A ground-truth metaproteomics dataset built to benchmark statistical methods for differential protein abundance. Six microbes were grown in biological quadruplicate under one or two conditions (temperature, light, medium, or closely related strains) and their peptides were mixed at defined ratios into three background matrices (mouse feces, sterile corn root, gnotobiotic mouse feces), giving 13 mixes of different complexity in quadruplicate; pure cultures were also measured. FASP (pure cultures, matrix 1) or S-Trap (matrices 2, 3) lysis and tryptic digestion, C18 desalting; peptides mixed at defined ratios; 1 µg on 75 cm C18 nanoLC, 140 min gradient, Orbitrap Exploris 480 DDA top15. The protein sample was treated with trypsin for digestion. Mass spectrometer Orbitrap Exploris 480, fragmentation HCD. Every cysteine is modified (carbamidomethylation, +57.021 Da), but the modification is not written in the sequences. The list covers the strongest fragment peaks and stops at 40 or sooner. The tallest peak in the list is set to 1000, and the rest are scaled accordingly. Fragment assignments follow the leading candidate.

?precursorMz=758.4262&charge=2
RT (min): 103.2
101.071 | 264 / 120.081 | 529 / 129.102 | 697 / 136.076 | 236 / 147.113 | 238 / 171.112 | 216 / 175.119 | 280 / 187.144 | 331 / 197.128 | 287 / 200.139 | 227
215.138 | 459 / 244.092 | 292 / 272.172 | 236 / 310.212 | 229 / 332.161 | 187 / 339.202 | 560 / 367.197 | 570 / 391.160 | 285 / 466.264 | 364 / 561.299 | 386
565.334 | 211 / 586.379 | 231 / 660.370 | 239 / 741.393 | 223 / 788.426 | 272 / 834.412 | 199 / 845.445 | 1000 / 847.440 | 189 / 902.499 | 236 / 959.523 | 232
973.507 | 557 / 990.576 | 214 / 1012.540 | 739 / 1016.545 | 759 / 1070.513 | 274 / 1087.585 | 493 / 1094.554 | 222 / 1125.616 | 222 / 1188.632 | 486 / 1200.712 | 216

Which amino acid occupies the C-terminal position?
K, lysine.

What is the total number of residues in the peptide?
Residue count: 15.

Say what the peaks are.
y1-H2O at 129.102, y1 at 147.113, a2 at 187.144, b2-H2O at 197.128, b2 at 215.138, b3-H2O at 310.212, y7-NH3 at 788.426, y8 at 902.499, y9 at 959.523, y10 at 1016.545, y11 at 1087.585, y12 at 1188.632

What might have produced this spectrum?
ITLTAGGPELIATMK
Estimated confidence: confident, 99%
Competing matches: none in contention

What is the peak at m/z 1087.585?
Assignment for m/z 1087.585: y11, i.e. the last 11 residues (AGGPELIATMK), charge 1+.

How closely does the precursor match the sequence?
Theoretical m/z = 758.4262, thus error = 0.0 ppm.

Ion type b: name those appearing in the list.
b2.